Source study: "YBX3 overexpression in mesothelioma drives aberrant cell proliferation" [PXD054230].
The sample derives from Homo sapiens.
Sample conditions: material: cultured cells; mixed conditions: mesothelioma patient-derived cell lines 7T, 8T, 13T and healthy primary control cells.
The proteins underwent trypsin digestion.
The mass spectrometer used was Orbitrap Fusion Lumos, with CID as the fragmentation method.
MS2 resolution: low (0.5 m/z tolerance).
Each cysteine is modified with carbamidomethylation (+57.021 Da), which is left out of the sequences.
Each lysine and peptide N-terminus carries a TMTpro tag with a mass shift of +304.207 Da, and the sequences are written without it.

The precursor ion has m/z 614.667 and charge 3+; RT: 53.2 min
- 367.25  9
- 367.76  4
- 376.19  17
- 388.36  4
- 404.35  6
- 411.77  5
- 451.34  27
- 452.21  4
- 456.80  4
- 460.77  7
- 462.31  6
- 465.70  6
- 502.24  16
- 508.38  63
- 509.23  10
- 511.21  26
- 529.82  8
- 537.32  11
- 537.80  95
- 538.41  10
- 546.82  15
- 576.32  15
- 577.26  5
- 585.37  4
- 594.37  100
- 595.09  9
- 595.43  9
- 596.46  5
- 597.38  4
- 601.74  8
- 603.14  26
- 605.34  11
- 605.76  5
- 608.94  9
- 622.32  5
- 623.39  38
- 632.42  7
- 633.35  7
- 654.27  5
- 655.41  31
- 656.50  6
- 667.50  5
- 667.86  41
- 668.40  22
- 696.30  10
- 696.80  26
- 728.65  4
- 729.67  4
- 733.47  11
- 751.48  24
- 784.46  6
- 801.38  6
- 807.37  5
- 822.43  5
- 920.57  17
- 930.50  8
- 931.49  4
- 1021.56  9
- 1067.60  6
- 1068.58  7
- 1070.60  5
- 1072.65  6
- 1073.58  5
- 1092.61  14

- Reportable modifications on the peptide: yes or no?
  No, none to report.

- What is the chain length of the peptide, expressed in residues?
  It contains 11 residues.

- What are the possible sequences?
  AAEPQEQEFGK - 0.99

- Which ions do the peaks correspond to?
  376.19 is b1, 451.34 is y1, 452.21 is y1 iso1, 465.70 is b6++, 508.38 is y2, 509.23 is y2 iso1, 529.82 is b7++, 576.32 is b3, 577.26 is b3 iso1, 594.37 is b8++, 608.94 is precursor-H2O+++, 655.41 is y3, 656.50 is y3 iso1, 667.86 is b9++, 696.80 is b10++, 784.46 is y4, 801.38 is b5, 930.50 is b6, 931.49 is b6 iso1